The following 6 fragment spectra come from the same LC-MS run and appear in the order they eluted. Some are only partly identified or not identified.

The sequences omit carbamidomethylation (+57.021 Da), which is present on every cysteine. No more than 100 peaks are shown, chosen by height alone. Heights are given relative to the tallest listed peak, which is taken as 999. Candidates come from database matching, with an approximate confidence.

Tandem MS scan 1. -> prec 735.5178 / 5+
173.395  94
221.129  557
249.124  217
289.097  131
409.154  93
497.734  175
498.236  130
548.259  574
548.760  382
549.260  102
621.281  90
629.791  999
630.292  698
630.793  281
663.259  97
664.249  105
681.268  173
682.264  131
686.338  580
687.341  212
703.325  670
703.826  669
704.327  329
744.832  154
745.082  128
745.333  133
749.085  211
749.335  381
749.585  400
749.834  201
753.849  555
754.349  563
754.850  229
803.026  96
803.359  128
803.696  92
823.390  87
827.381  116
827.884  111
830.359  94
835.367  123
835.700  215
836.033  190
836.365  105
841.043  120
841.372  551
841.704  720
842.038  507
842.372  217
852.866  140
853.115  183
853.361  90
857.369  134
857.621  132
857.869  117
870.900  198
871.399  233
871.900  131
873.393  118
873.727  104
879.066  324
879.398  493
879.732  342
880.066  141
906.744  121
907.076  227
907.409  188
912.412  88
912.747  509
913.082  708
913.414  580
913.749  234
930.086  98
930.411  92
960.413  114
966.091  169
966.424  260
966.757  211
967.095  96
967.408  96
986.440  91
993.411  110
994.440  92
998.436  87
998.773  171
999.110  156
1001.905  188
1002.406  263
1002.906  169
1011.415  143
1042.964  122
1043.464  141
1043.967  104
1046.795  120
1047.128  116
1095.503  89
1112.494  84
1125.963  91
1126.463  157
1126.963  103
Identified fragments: 686.338 -> y5; 823.390 -> y6 +H; 497.734 -> y8(2+) +GN; 1095.503 -> y9 +T; 548.259 -> y9(2+); 629.791 -> y10(2+) +Y; 703.325 -> y11(2+) +F; 753.849 -> y12(2+) +T; 827.381 -> y13(2+) +F; 870.900 -> y14(2+) +S; 1042.964 -> y17(2+) +NTE; 803.026 -> y20(3+) +NAH; 841.372 -> y21(3+) +N(deam); 879.066 -> y22(3+) +I; 912.747 -> y23(3+) +T; 966.091 -> y24(3+) +C; 998.436 -> y25(3+) +P; 249.124 -> b2 +TF; 409.154 -> b3 +C; 681.268 -> b6 +QSG; 621.281 -> y10-NH3(2+); 663.259 -> b6-H2O; 1001.905 -> b18-H2O(2+); 1002.406 -> b18-NH3(2+); 1125.963 -> b20-H2O(2+); 1126.463 -> b20-NH3(2+); 221.129 -> a2; 289.097 -> int. CQ; 498.236 -> y8(2+)+i; 548.760 -> y9(2+)+i; 549.260 -> y9(2+)+2i; 630.292 -> y10(2+)+i; 630.793 -> y10(2+)+2i; 687.341 -> y5+i; 703.826 -> y11(2+)+i; 704.327 -> y11(2+)+2i; 754.349 -> y12(2+)+i; 754.850 -> y12(2+)+2i; 803.359 -> y20(3+)+i; 803.696 -> y20(3+)+2i; 827.884 -> y13(2+)+i; 841.704 -> y21(3+)+i; 842.038 -> y21(3+)+2i; 842.372 -> y21(3+)+3i; 871.399 -> y14(2+)+i; 871.900 -> y14(2+)+2i; 879.398 -> y22(3+)+i; 879.732 -> y22(3+)+2i; 880.066 -> y22(3+)+3i; 913.082 -> y23(3+)+i; 913.414 -> y23(3+)+2i; 913.749 -> y23(3+)+3i; 966.424 -> y24(3+)+i; 966.757 -> y24(3+)+2i; 967.095 -> y24(3+)+3i; 998.773 -> y25(3+)+i; 999.110 -> y25(3+)+2i; 1002.906 -> b18-NH3(2+)+i; 1043.464 -> y17(2+)+i; 1043.967 -> y17(2+)+2i; 1126.963 -> b20-NH3(2+)+i
Assignment: TFCQSGPCTIN(deam)NAHNTESFTFYTGNHPHNYR (confidence 50%) / TFCQSGPCTINN(deam)AHNTESFTFYTGNHPHNYR (confidence 45%)
Taxon: Ferrimicrobium acidiphilum

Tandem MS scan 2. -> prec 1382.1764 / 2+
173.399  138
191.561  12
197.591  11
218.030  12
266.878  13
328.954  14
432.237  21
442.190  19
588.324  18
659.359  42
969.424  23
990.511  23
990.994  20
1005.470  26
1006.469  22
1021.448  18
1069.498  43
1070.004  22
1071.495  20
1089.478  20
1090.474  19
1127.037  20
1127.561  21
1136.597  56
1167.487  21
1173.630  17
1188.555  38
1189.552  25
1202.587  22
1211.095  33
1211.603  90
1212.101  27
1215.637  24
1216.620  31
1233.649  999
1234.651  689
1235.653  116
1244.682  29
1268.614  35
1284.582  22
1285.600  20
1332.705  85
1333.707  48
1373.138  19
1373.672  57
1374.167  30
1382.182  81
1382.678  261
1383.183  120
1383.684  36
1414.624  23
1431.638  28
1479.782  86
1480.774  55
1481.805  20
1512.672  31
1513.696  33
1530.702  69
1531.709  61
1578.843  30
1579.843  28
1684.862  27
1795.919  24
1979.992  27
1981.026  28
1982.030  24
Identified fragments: 432.237 -> y3 +WAR; 588.324 -> y5 +GV; 659.359 -> y6 +A; 1136.597 -> y11; 1233.649 -> y12 +P; 1332.705 -> y13 +V; 1479.782 -> y14 +F; 1578.843 -> y15 +V; 1979.992 -> y19; 990.511 -> y19(2+); 1127.037 -> y22(2+) +GTN(deam); 1211.095 -> y24(2+) +PA; 969.424 -> b10; 1284.582 -> b13 +SEV; 1431.638 -> b14 +F; 1530.702 -> b15 +V; 1215.637 -> y12-H2O; 1216.620 -> y12-NH3; 1202.587 -> y24-NH3(2+); 1167.487 -> b12-H2O; 1414.624 -> b14-NH3; 1512.672 -> b15-H2O; 1513.696 -> b15-NH3; 1373.672 -> precursor-NH3(2+); 1382.182 -> precursor(2+); 442.190 -> int. PAGTN(deam); 1211.603 -> y24(2+)+i; 1212.101 -> y24(2+)+2i; 1234.651 -> y12+i; 1235.653 -> y12+2i; 1333.707 -> y13+i; 1374.167 -> precursor-NH3(2+)+i; 1382.678 -> precursor(2+)+i; 1383.183 -> precursor(2+)+2i; 1383.684 -> precursor(2+)+3i; 1480.774 -> y14+i; 1531.709 -> b15+i; 1579.843 -> y15+i
Assignment: VENPAGTN(deam)GQSEVFVPPSGHVAGVWAR (confidence 80%) / VENPAGTNGQ(deam)SEVFVPPSGHVAGVWAR (confidence 5%)
Taxon: Ferrimicrobium acidiphilum

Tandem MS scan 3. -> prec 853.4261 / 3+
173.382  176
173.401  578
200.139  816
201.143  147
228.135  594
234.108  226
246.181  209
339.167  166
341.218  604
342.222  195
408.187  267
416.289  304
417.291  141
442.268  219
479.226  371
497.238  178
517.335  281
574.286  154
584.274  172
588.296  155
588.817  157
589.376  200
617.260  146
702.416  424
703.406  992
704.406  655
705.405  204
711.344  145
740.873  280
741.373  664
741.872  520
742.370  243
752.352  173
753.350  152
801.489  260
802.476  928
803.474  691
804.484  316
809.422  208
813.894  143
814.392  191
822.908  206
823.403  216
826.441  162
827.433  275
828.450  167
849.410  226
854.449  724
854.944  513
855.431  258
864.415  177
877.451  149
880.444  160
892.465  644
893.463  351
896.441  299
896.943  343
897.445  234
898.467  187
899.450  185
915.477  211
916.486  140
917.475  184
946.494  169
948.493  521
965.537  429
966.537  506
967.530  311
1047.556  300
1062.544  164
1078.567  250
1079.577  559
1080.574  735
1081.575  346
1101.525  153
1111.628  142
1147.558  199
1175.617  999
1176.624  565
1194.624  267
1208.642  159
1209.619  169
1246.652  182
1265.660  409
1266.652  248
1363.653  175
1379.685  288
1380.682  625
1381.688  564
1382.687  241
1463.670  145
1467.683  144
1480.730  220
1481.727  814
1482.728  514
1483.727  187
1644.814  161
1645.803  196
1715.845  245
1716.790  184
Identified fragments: 246.181 -> y2 +VK; 416.289 -> y4 +GL; 517.335 -> y5 +T; 703.406 -> y7 +N(deam)A; 802.476 -> y8 +V; 965.537 -> y9 +Y; 1079.577 -> y10 +N; 1379.685 -> y13 +N(deam)GQ; 1480.730 -> y14 +T; 740.873 -> y14(2+); 228.135 -> b2 +NL; 341.218 -> b3 +L; 442.268 -> b4 +T; 915.477 -> b9; 948.493 -> y9-NH3; 1062.544 -> y10-NH3; 1246.652 -> y12-H2O; 813.894 -> y15-NH3(2+); 849.410 -> y16-NH3(2+); 826.441 -> b8-H2O; 827.433 -> b8-NH3; 898.467 -> b9-NH3; 200.139 -> a2; 201.143 -> a2+i; 342.222 -> b3+i; 417.291 -> y4+i; 704.406 -> y7+i; 705.405 -> y7+2i; 803.474 -> y8+i; 804.484 -> y8+2i; 814.392 -> y15-NH3(2+)+i; 916.486 -> b9+i; 966.537 -> y9+i; 1080.574 -> y10+i; 1081.575 -> y10+2i
Assignment: NLLTSESVAYTN(deam)GQNYVN(deam)ATGLVK (confidence 90%) / NLLTSESVAYTNGQ(deam)NYVN(deam)ATGLVK (confidence 5%)
Modified residues: deamidation on N12 and deamidation on N18
Molecular formula: C111H176N28O41
Calculated mass: 2557.2548 Da
Cleavages seen: 13 of 23
Taxon: Ferrimicrobium acidiphilum
Order taken from the database: N1-L2, S5-A9, N12-Q14, N18-A19, G21-L22, V23-K24

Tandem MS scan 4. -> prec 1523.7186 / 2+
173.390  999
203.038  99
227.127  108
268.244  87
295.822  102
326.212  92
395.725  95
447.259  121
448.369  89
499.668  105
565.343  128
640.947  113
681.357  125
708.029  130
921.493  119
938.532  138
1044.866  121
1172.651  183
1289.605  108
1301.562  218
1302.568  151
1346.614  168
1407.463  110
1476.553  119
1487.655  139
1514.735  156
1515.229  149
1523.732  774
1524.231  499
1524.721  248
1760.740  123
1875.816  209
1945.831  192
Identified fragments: 447.259 -> y5; 681.357 -> y7 +AY; 1301.562 -> y12; 1487.655 -> y14 +SV; 1945.831 -> y19; 1289.605 -> y24(2+); 1346.614 -> y25(2+) +N; 938.532 -> b9; 1172.651 -> b11 +YA; 1524.721 -> y15-CH4SO; 565.343 -> b6-NH3; 921.493 -> b9-NH3; 1514.735 -> precursor-H2O(2+); 1302.568 -> y12+i; 1515.229 -> precursor-H2O(2+)+i
Assignment: GLALNLNLQ(deam)YAN(deam)GNTSVTQEM(ox)DAYASAAK (confidence 30%) / GLALNLN(deam)LQYAN(deam)GNTSVTQEM(ox)DAYASAAK (confidence 20%) / GLALN(deam)LNLQYAN(deam)GNTSVTQEM(ox)DAYASAAK (confidence 15%) / GLALNLNLQ(deam)YANGN(deam)TSVTQEM(ox)DAYASAAK (confidence 10%)

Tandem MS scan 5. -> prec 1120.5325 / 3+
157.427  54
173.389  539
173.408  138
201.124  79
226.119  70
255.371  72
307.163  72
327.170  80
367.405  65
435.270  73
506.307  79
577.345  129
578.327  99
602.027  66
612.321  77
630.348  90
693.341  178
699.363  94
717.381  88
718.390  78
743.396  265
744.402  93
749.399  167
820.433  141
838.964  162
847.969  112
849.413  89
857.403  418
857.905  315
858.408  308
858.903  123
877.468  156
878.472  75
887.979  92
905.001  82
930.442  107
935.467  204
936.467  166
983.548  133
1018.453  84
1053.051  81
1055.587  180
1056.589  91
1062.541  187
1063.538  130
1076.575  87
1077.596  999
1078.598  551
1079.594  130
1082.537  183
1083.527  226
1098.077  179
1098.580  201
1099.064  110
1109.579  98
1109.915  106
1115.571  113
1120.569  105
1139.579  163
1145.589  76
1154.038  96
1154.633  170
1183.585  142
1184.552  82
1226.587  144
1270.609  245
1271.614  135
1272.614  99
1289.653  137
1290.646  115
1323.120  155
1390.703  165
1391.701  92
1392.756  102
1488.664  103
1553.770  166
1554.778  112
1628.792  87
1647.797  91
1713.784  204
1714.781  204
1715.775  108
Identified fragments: 435.270 -> y3 +FLR; 506.307 -> y4 +A; 577.345 -> y5 +A; 749.399 -> y7 +GD; 820.433 -> y8 +A; 935.467 -> y9 +N(deam); 1082.537 -> y10 +F; 1183.585 -> y11 +T; 1270.609 -> y12 +S; 1488.664 -> y14 +AM(ox); 1713.784 -> y16 +PQ; 857.403 -> y16(2+); 201.124 -> b2 +SL; 630.348 -> b7; 717.381 -> b8 +S; 1055.587 -> b12; 699.363 -> b8-H2O; 1628.792 -> b17-H2O; 327.170 -> int. ASPA; 718.390 -> b8+i; 857.905 -> y16(2+)+i; 858.408 -> y16(2+)+2i; 858.903 -> y16(2+)+3i; 936.467 -> y9+i; 1056.589 -> b12+i; 1271.614 -> y12+i; 1272.614 -> y12+2i; 1714.781 -> y16+i; 1715.775 -> y16+2i
Assignment: SLITSGASPAAVTTMEEPQAM(ox)STFN(deam)AGDAAFLR (confidence 90%)
Modified residues: oxidation on M21 and deamidation on N25
Molecular formula: C143H227N37O52S2
Calculated mass: 3358.5697 Da
Cleavages seen: 15 of 32
Taxon: Ferrimicrobium acidiphilum
Order taken from the database: S1-L2, I3-A7, P9-V12, T13-E17, P18-Q19, A20-M21, G27-D28, F31-R33

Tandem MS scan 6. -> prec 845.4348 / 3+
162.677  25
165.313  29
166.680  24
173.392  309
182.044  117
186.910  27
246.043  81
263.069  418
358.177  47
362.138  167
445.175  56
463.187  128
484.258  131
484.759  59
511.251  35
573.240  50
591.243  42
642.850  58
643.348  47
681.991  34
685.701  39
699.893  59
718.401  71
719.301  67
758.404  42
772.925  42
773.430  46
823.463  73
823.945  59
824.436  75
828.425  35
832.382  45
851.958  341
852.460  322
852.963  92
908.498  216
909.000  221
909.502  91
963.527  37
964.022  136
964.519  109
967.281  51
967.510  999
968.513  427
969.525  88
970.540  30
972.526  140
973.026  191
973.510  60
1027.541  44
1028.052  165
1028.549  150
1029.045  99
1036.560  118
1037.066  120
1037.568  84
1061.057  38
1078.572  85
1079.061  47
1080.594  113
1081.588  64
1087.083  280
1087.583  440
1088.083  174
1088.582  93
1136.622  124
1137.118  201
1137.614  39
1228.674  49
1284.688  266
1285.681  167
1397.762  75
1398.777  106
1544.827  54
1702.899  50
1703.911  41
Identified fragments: 967.510 -> y7; 484.258 -> y7(2+); 1080.594 -> y8 +I; 1284.688 -> y10 +GF; 642.850 -> y10(2+); 1397.762 -> y11 +L; 1544.827 -> y12 +F; 772.925 -> y12(2+); 1702.899 -> y14 +GT; 851.958 -> y14(2+); 908.498 -> y15(2+) +L; 972.526 -> y16(2+) +Q; 1036.560 -> y17(2+) +Q; 1087.083 -> y18(2+) +T; 1136.622 -> y19(2+) +V; 263.069 -> b2 +DM(ox); 362.138 -> b3 +V; 463.187 -> b4 +T; 591.243 -> b5 +Q; 719.301 -> b6 +Q; 832.382 -> b7 +L; 963.527 -> y16-H2O(2+); 964.022 -> y16-NH3(2+); 1027.541 -> y17-H2O(2+); 1028.052 -> y17-NH3(2+); 1078.572 -> y18-NH3(2+); 445.175 -> b4-H2O; 573.240 -> b5-H2O; 484.759 -> y7(2+)+i; 643.348 -> y10(2+)+i; 773.430 -> y12(2+)+i; 852.460 -> y14(2+)+i; 852.963 -> y14(2+)+2i; 909.000 -> y15(2+)+i; 909.502 -> y15(2+)+2i; 964.519 -> y16-NH3(2+)+i; 968.513 -> y7+i; 969.525 -> y7+2i; 973.026 -> y16(2+)+i; 1028.549 -> y17-NH3(2+)+i; 1029.045 -> y17-NH3(2+)+2i; 1037.066 -> y17(2+)+i; 1037.568 -> y17(2+)+2i; 1081.588 -> y8+i; 1087.583 -> y18(2+)+i; 1088.083 -> y18(2+)+2i; 1088.582 -> y18(2+)+3i; 1137.118 -> y19(2+)+i; 1137.614 -> y19(2+)+2i; 1285.681 -> y10+i; 1398.777 -> y11+i; 1703.911 -> y14+i
Assignment: DM(ox)VTQQLGTFLGFIPHW(diox)NIIR (confidence 80%)

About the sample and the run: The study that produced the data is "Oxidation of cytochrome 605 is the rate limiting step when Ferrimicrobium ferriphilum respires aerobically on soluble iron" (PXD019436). Origin (species): Ferrimicrobium acidiphilum DSM 19497. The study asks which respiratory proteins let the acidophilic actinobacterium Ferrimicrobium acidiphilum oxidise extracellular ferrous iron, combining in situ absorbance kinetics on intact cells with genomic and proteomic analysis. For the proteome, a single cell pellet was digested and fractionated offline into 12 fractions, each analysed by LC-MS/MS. Conditions of this sample: run type: fraction series; strain: DSM 19497; material: cells; fraction: basic reverse phase fraction 10. For digestion, trypsin was used. Recorded with HCD fragmentation (instrument: Orbitrap Fusion).